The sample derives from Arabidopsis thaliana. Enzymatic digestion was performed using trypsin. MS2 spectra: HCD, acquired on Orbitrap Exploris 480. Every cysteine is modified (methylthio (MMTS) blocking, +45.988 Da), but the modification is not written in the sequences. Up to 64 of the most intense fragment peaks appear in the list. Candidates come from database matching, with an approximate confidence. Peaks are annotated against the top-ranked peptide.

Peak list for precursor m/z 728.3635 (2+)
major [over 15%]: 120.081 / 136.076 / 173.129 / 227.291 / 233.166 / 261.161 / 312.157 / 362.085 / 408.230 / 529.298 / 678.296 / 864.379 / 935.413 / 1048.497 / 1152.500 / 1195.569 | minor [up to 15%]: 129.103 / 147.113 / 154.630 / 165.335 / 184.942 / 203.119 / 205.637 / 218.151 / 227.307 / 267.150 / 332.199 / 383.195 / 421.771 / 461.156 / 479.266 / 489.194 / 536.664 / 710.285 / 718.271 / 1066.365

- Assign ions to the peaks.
  147.113 [y1]; 218.151 [y2]; 529.298 [y5]; 678.296 [y6]; 864.379 [y7]; 935.413 [y8]; 1048.497 [y9]; 1195.569 [y10]; 261.161 [b2]; 408.230 [b3]; 129.103 [y1-H2O]; 233.166 [a2]; 312.157 [int PDV]; 332.199 [int FIA]; 362.085 [int CPD]; 383.195 [int PDVA]; 461.156 [int CPDV]; 479.266 [int FFIA]; 120.081 [imm. F]

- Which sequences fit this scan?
  IFFIAWCPDVAK - near certain

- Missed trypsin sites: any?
  There are none.